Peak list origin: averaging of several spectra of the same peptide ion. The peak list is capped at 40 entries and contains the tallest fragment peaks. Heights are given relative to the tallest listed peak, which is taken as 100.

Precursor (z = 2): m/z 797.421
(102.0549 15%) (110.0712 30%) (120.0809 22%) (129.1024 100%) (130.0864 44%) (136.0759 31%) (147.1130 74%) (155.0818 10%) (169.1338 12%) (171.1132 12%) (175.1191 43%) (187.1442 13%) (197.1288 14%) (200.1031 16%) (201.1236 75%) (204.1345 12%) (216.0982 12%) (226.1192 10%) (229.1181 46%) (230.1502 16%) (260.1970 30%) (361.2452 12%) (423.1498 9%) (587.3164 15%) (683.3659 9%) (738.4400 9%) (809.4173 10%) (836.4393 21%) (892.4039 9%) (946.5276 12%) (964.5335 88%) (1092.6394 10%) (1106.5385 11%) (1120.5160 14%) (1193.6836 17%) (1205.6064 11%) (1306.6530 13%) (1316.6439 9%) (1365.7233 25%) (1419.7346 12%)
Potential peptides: {"VEGDTKPELELTLK with a sodium ion in place of a proton (+21.982 Da); the site is not settled": "99%"}
Source protein: Small ribosomal subunit protein uS8 (rpsH, P0A7W7); Species: Escherichia coli
Marked peaks: 102.0549 immonium E; 129.1024 y1-H2O+; 130.0864 y1-NH3+; 147.1130 y1+; 201.1236 a2+; 229.1181 b2+; 230.1502 internal-TK; 260.1970 y2+; 361.2452 y3+; 683.3659 y12++; 738.4400 y6+; 946.5276 y8-H2O+; 964.5335 y8+; 1120.5160 b10+; 1193.6836 y10+; 1316.6439 b12-H2O+; 1365.7233 y12+

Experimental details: Derived from Escherichia coli. Fragmentation mode: HCD.